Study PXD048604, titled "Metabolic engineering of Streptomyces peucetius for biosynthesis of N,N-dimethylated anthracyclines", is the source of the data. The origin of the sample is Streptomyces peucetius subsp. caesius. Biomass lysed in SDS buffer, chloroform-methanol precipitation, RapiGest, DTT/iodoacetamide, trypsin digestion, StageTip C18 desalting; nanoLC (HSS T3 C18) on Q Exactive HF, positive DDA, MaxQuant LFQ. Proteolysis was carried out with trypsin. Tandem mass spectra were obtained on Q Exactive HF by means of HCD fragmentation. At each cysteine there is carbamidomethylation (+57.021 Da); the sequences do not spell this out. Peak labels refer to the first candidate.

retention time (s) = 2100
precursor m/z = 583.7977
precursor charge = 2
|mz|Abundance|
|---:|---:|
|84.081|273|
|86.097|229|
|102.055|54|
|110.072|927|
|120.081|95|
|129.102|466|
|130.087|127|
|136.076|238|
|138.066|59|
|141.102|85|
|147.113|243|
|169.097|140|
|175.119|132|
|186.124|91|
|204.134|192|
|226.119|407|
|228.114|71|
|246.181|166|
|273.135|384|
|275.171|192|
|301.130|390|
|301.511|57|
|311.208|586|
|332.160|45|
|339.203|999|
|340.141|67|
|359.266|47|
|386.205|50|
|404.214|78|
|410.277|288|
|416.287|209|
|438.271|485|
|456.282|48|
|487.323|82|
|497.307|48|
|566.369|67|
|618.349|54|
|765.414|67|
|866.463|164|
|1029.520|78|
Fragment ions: 110.072: imm. H, 129.102: y1-H2O, 301.130: b2, 273.135: a2, 84.081: imm. K-NH3, 147.113: y1, 136.076: imm. Y, 86.097: imm. L/I, 275.171: y3, 204.134: y2, 866.463: y8, 130.087: y1-NH3, 120.081: imm. F, 186.124: y2-H2O, 404.214: y4, 1029.520: y9, 765.414: y7, 618.349: y6, 102.055: imm. E, 386.205: y4-H2O
Suggested sequence: HYTFTLEAGK (confidence 99%)
Mods: none; Chemical formula: C54H79N13O16; Calculated monoisotopic mass: 1165.5768 Da; Mass error: +3.5 ppm; Cleavages seen: 8 of 9; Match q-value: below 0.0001; From protein: tRNA (adenine(58)-N(1))-methyltransferase TrmI (OGH68_06905, A0ABY6I380); Location: 29-38; Species: Streptomyces peucetius; Precursor neutral mass: 1165.581 Da